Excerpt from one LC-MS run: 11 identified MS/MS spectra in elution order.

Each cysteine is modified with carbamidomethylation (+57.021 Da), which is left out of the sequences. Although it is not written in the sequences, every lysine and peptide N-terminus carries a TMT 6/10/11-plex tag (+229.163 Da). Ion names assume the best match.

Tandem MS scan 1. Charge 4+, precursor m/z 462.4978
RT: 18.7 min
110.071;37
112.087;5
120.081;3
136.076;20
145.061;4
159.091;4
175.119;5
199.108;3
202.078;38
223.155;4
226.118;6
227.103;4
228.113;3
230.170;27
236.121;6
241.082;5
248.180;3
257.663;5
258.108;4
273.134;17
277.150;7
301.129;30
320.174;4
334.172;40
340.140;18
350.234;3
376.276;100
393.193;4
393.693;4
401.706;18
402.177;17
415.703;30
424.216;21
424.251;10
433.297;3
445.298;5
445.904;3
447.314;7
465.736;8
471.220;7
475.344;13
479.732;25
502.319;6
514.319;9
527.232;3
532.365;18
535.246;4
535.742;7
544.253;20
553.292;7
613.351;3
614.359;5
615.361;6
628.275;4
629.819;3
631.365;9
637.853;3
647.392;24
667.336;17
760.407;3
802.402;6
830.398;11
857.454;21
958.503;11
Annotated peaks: y1 +K (376.276), y2 +V (475.344), y3 +G (532.365), y4 +N(deam) (647.392), b2 +GH (424.251), b3 +E (553.292), b3++ (277.150), b4 +N (667.336), b4++ (334.172), b5 +Y (830.398), b5++ (415.703), b6++ +Q (479.732), b7++ +E (544.253), b6-NH3++ (471.220), b7-H2O++ (535.246), b7-NH3++ (535.742), a5 (802.402), QE internal (258.108), imm(H) (110.071), imm(Y) (136.076), tag ion (230.170)
Top hit: GHENYQEIN(deam)GVK [90%]

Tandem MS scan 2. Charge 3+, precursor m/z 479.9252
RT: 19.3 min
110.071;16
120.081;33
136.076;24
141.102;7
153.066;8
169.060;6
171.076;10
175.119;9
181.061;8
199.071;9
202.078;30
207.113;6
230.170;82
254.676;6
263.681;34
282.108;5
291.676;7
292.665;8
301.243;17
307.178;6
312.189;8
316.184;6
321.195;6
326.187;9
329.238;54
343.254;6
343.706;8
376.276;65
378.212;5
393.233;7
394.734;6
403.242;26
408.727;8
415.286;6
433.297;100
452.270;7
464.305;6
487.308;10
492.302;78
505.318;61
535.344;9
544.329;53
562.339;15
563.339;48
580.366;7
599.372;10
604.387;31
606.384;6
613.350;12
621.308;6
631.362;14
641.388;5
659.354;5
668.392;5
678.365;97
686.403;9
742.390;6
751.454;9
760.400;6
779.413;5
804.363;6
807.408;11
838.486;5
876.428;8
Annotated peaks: y1 +K (376.276), y2 +G (433.297), y3 +E (562.339), y4 +S(-h2o) (631.362), y4++ (316.184), y5 +E (760.400), b1 +V (329.238), b2 +Y (492.302), b3 +A (563.339), b4 +D (678.365), b5 +E (807.408), b6 +S(-h2o) (876.428), y2-H2O (415.286), y3-H2O (544.329), y4-H2O (613.350), y4-H2O++ (307.178), y5-H2O (742.390), a1 (301.243), a2 (464.305), a3 (535.344), a5 (779.413), ES(-h2o)-CO internal (171.076), ES(-h2o)-H2O internal (181.061), ES(-h2o) internal (199.071), imm(Y) (136.076), tag ion (230.170)
Top hit: VYADES(-h2o)EGK [85%]

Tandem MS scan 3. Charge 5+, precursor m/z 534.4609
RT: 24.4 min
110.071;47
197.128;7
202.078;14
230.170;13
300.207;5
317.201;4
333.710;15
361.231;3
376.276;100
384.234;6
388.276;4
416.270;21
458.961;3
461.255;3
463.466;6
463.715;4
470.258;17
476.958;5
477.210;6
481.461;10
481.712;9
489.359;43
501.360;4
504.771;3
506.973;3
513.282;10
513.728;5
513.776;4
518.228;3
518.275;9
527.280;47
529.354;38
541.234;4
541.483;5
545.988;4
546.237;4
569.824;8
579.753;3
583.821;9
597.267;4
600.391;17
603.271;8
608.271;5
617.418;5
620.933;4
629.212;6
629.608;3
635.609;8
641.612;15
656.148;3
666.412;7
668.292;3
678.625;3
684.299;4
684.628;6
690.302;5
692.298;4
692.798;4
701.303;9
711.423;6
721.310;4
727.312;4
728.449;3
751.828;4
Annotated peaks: y1 +K (376.276), y2 +I (489.359), y3 +Q (617.418), y9++ (608.271), y11++ +GE (701.303), y12++ +T (751.828), b1 +S (317.201), b2 +V (416.270), b3 +I (529.354), b4 +H (666.412), b4++ (333.710), b5++ +T (384.234), b7++ +GD (470.258), b8++ +N (527.280), b9++ +L (583.821), y3-NH3 (600.391), y4-H2O (728.449), y11-H2O++ (692.298), b7-H2O++ (461.255), b8-H2O++ (518.275), a2 (388.276), a3 (501.360), imm(H) (110.071), tag ion (230.170), y11-H2O++ isotope (692.798)
Top hit: SVIHTGDNLTGEGSGDDEQIK with a calcium ion in place of two protons (+37.947 Da); the site is not settled [90%]

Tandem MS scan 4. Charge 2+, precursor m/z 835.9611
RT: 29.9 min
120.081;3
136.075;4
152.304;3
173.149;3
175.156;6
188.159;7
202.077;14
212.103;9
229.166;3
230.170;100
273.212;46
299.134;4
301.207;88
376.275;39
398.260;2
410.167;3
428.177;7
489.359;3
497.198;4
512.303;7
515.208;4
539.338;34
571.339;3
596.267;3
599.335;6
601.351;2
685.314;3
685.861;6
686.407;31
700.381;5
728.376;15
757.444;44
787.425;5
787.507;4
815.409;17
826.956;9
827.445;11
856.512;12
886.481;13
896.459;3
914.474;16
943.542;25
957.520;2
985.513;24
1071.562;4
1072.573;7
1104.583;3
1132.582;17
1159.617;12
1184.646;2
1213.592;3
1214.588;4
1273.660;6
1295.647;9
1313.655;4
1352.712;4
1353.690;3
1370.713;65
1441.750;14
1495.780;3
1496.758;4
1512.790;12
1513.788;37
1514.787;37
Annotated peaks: y1 +K (376.275), y2 +Y (539.338), y3 +F (686.407), y4 +A (757.444), y5 +V (856.512), y6 +S (943.542), y8 +SE (1159.617), y9 +N (1273.660), y10 +P (1370.713), y10++ (685.861), b1 +A (301.207), b2 +P (398.260), b3 +N (512.303), b4 +S (599.335), b5 +E (728.376), b6 +S (815.409), b7 +V (914.474), b8 +A (985.513), b9 +F (1132.582), b10 +Y (1295.647), y10-H2O (1352.712), y10-NH3 (1353.690), b7-H2O (896.459), a1 (273.212), a4 (571.339), a5 (700.381), a7 (886.481), a8 (957.520), a9 (1104.583), parent-H2O++ (826.956), parent-NH3++ (827.445), PN internal (212.103), PNS internal (299.134), PNSE internal (428.177), PNSES internal (515.208), imm(F) (120.081), imm(Y) (136.075), tag ion (230.170)
Top hit: APNSESVAFYK [99%]

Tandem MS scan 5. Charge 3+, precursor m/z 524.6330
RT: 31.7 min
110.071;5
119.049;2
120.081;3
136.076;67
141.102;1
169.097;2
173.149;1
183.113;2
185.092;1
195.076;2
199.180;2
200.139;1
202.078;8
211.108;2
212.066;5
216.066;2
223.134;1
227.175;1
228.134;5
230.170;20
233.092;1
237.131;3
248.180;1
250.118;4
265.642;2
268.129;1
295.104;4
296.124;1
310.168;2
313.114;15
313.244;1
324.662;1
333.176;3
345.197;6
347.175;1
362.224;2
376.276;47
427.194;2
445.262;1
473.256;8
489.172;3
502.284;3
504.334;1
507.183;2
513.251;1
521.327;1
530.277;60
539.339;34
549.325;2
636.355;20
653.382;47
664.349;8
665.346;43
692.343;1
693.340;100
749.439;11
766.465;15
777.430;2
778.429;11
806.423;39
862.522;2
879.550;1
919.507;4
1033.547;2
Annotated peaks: y1 +K (376.276), y2 +Y (539.339), y3 +N (653.382), y4 +L (766.465), y5 +I (879.550), b1 +D (345.197), b2 +Q (473.256), b3 +G (530.277), b4 +Y (693.340), b5 +I (806.423), b6 +L (919.507), b7 +N (1033.547), y2-H2O (521.327), y3-NH3 (636.355), y4-NH3 (749.439), y5-NH3 (862.522), b3-NH3 (513.251), a2 (445.262), a3 (502.284), a4 (665.346), a5 (778.429), IL-CO internal (199.180), LN-CO internal (200.139), IL internal (227.175), LN internal (228.134), imm(Y) (136.076), tag ion (230.170)
Top hit: DQGYILNYK [99%]

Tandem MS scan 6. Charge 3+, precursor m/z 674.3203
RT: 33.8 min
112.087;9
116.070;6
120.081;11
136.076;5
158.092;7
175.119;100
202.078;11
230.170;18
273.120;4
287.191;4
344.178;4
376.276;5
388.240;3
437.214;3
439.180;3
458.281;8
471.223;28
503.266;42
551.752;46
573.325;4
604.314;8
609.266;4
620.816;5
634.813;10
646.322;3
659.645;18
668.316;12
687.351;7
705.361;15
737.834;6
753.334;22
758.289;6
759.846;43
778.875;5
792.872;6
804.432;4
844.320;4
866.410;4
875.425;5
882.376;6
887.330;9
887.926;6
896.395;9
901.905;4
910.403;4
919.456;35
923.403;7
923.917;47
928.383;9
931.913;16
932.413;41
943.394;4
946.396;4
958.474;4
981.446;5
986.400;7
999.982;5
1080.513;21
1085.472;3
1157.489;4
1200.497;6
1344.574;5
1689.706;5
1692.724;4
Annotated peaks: y1 +R (175.119), y3 +FD (437.214), y6 +GMQ (753.334), y7 +E (882.376), y8 +V (981.446), y9 +V (1080.513), y10++ +D(na) (609.266), y13++ +TTV (759.846), b1 +G (287.191), b2 +T (388.240), b3 +D (503.266), b4 +T (604.314), b5 +T (705.361), b6 +V (804.432), y1-NH3 (158.092), y2-NH3 (273.120), y10-NH3 (1200.497), b5-H2O (687.351), parent-H2O+++ (668.316), TTVD(na) internal (439.180), imm(R-NH3) (112.087), imm(F) (120.081), tag ion (230.170)
Top hit: GTDTTVDVVEGMQFDR with a sodium ion in place of a proton (+21.982 Da); the site is not settled [90%]

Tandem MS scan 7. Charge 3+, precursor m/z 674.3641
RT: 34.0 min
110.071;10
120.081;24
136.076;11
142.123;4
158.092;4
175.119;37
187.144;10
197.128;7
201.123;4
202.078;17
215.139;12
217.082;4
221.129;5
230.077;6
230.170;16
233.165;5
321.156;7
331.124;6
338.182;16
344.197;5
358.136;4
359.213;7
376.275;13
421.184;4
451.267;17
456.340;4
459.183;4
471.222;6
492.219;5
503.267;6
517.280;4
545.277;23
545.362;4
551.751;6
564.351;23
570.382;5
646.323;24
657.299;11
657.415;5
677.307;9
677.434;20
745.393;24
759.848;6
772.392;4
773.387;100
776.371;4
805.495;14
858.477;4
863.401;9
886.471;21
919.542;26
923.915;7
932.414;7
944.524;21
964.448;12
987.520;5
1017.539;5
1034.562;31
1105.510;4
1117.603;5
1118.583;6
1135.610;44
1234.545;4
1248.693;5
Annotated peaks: y1 +R (175.119), y2 +Y (338.182), y3 +I (451.267), y4 +L (564.351), y5 +L (677.434), y6 +Q (805.495), y7 +N (919.542), y8 +N(deam) (1034.562), y9 +T (1135.610), y10 +I (1248.693), b1 +E (359.213), b3 +GE (545.277), b5 +EV (773.387), b6 +I (886.471), b7 +T (987.520), y1-NH3 (158.092), y2-NH3 (321.156), y8-NH3 (1017.539), y9-H2O (1117.603), y9-NH3 (1118.583), a3 (517.280), a5 (745.393), a6 (858.477), IT-CO internal (187.144), IT-H2O internal (197.128), IT internal (215.139), TN(deam) internal (217.082), N(deam)N internal (230.077), TN(deam)N internal (331.124), N(deam)NQ internal (358.136), TN(deam)NQ internal (459.183), N(deam)NQL internal (471.222), imm(Y) (136.076), tag ion (230.170)
Top hit: EGEEVITN(deam)NQLLIYR [85%]; or EGEEVITNN(deam)QLLIYR [15%]

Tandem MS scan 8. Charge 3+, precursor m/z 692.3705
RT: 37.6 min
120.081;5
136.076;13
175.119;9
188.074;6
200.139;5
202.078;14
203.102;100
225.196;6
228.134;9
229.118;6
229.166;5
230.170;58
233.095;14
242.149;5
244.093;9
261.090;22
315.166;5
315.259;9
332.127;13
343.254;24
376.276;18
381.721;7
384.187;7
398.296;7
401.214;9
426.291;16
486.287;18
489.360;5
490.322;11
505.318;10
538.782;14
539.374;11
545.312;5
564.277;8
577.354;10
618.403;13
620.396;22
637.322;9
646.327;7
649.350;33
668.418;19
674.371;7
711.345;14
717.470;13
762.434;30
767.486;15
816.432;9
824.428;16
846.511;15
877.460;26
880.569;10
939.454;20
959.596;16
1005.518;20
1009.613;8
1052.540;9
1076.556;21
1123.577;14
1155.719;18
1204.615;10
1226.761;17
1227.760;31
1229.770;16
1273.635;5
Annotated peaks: y2 +PS (203.102), b2 +QQ (486.287), b3 +Y (649.350), b4 +I (762.434), b5 +D (877.460), b6 +Q (1005.518), b7 +A (1076.556), b8 +Q (1204.615), b9-H2O (1273.635), SLN internal (315.166), imm(Y) (136.076), tag ion (230.170)
Top hit: QQYIDQAQSLNLQIPS [99%]

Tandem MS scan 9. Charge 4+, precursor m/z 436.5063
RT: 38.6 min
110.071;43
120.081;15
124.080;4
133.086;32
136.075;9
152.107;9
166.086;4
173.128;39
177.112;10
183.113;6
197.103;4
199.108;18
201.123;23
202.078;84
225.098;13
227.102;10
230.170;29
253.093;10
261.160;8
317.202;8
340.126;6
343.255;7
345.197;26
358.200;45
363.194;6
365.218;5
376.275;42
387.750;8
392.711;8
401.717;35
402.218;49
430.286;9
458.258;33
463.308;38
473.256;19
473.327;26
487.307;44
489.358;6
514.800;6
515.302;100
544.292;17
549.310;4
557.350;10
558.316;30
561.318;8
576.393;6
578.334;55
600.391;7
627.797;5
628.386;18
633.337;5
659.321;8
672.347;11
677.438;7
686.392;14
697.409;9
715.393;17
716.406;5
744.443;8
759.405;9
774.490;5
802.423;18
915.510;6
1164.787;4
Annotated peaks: y1 +K (376.275), y2 +S (463.308), y3 +D (578.334), y4 +H (715.393), y4++ (358.200), y5 +S (802.423), y5++ (401.717), y6 +L (915.510), y6++ (458.258), y7++ +I (514.800), y8++ +S (558.316), b1 +N(deam) (345.197), b2 +G (402.218), b3 +L (515.302), b4 +I (628.386), y5-H2O++ (392.711), y8-H2O++ (549.310), b5-H2O (697.409), a1 (317.202), a3 (487.307), a4 (600.391), IS-CO internal (173.128), IS-H2O internal (183.113), SH-CO internal (197.103), IS internal (201.123), SH internal (225.098), HD internal (253.093), SHD internal (340.126), imm(H) (110.071), tag ion (230.170)
Top hit: N(deam)GLISILSHDSK [99%]

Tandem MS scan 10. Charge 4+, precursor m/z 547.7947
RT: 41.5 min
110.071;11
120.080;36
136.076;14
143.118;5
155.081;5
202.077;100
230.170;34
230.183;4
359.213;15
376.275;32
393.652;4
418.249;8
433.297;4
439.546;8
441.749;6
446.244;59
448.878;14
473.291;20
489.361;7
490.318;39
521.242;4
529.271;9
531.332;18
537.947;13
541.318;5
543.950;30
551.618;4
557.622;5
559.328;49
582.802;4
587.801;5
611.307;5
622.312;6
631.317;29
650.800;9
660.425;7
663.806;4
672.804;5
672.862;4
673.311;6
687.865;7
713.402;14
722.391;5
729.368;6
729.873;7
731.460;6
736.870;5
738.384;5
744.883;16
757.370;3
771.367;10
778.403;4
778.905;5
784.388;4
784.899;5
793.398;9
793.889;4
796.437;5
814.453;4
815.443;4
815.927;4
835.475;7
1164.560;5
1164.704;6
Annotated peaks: y1 +K (376.275), y2 +N (490.318), y4 +GL (660.425), y5 +A (731.460), y8++ +YE(ca)L (587.801), y9++ +S (631.317), y10++ +I (687.865), y11++ +T (738.384), b1 +E (359.213), b2 +S (446.244), b3 +I (559.328), b5 +PG (713.402), b6 +T (814.453), y2-NH3 (473.291), y9-H2O++ (622.312), y11-NH3++ (729.873), b3-H2O (541.318), b6-H2O (796.437), a2 (418.249), a3 (531.332), PG internal (155.081), imm(Y) (136.076), tag ion (230.170)
Top hit: ESIPGTISYELAGLNK with a calcium ion in place of two protons (+37.947 Da); the site is not settled [90%]

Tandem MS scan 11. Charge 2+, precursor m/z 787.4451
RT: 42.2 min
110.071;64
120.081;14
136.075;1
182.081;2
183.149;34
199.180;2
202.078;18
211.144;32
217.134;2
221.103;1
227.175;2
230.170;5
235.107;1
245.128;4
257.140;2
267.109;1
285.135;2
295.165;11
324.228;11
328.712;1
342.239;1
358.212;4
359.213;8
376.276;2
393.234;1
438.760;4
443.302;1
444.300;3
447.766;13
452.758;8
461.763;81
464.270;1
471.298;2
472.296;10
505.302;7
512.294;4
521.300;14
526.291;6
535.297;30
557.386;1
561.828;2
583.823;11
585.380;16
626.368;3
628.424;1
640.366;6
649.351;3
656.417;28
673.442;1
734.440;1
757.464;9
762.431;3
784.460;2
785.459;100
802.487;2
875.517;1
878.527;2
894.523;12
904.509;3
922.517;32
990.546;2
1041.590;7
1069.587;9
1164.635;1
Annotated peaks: y1 +Y (182.081), y2 +L (295.165), y4 +PI (505.302), b1 +E (359.213), b2 +I (472.296), b3 +L (585.380), b4 +A (656.417), b5 +E (785.459), b6 +H (922.517), b6++ (461.763), b7 +F (1069.587), b7++ (535.297), b8++ +P (583.823), b9++ +I (640.366), b6-H2O (904.509), b6-H2O++ (452.758), b7-H2O++ (526.291), a2 (444.300), a3 (557.386), a4 (628.424), a5 (757.464), a6 (894.523), a7 (1041.590), PI-CO internal (183.149), IL-CO internal (199.180), PI internal (211.144), FP-CO internal (217.134), IL internal (227.175), FP internal (245.128), HF-CO internal (257.140), EH internal (267.109), HF internal (285.135), PIL internal (324.228), FPI internal (358.212), FPIL internal (471.298), imm(H) (110.071), imm(F) (120.081), imm(Y) (136.075), tag ion (230.170)
Top hit: EILAEHFPILY [99%]

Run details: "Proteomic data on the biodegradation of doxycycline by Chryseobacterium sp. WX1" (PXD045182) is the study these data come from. The origin of the sample is Chryseobacterium sp. P567. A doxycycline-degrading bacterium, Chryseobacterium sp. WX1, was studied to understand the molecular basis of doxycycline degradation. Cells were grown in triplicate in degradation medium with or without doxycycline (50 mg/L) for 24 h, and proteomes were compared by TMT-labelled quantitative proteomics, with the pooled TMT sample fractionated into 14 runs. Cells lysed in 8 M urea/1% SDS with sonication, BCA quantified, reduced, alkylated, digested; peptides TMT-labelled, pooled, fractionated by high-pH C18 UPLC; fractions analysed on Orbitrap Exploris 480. Sample conditions: strain: WX1; material: cells; time: 24 h; medium: doxycycline degradation medium. The proteins had been digested by trypsin. MS2 spectra: HCD, acquired on Orbitrap Exploris 480.